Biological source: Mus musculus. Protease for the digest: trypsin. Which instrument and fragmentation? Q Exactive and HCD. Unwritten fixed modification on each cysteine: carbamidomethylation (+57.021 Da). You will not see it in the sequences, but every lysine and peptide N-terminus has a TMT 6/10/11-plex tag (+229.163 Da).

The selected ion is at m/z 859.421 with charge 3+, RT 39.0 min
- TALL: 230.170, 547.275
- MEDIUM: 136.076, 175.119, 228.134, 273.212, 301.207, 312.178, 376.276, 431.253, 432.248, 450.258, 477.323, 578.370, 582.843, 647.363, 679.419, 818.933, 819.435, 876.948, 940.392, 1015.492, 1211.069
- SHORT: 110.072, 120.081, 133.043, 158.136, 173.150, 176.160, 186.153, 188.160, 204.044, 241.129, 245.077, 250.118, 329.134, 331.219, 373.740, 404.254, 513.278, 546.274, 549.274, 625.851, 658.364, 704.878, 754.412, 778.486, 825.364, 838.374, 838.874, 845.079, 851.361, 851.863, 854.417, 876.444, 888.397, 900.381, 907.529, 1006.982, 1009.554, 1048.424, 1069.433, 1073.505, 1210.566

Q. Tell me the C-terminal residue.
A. K, lysine.

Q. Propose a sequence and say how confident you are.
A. AMN(deam)YDDEVDETREVTTTK
Posterior probability: 99%

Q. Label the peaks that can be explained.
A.
- 136.08: imm. Y
- 230.17: whole tag
- 245.08: int. DE
- 273.21: a1
- 301.21: b1
- 376.28: y1
- 404.25: a2
- 432.25: b2
- 477.32: y2
- 547.28: b3
- 578.37: y3
- 582.84: y8^2+
- 647.36: y9^2+
- 679.42: y4
- 704.88: y10^2+
- 754.41: y11^2+
- 778.49: y5
- 818.93: y12^2+
- 819.44: y12^2+ M+1
- 825.36: b5
- 876.44: y13^2+
- 876.95: y13^2+ M+1
- 907.53: y6
- 940.39: b6
- 1006.98: y15-NH3^2+
- 1015.49: y15^2+
- 1069.43: b7

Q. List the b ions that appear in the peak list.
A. b1, b2, b3, b5, b6 and b7.